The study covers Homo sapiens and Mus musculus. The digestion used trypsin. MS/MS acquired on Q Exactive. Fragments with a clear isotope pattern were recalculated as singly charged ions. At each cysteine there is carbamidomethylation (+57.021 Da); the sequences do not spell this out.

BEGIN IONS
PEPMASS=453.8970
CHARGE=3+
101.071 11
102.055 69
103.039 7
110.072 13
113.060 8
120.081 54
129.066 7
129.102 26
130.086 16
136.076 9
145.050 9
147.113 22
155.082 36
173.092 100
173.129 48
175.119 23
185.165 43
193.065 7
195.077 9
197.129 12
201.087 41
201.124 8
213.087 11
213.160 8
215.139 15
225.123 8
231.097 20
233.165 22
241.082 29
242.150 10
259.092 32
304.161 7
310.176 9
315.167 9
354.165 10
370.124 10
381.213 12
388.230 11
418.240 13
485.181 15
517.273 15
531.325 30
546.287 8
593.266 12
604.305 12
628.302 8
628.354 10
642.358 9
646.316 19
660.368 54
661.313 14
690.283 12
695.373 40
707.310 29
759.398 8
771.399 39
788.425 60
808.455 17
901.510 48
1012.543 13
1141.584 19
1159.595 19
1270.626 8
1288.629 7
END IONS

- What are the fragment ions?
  {"101.071": "Q immonium", "102.055": "E immonium", "129.102": "y1-H2O", "130.086": "y1-NH3", "147.113": "y1", "173.092": "a2", "201.087": "b2", "418.240": "y3", "531.325": "y4", "642.358": "y5-H2O", "660.368": "y5", "771.399": "y6-NH3", "788.425": "y6", "901.510": "y7", "1012.543": "y8-H2O", "1141.584": "y9-H2O", "1159.595": "y9", "1270.626": "y10-H2O", "1288.629": "y10"}

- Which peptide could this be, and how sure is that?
  * AEEELQELRDK, 99%

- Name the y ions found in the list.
  y1, y3, y4, y5, y6, y7, y9 and y10.

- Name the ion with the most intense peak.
  mz=173.092; ion=a2; description=the first 2 residues (AE), charge 1+, minus CO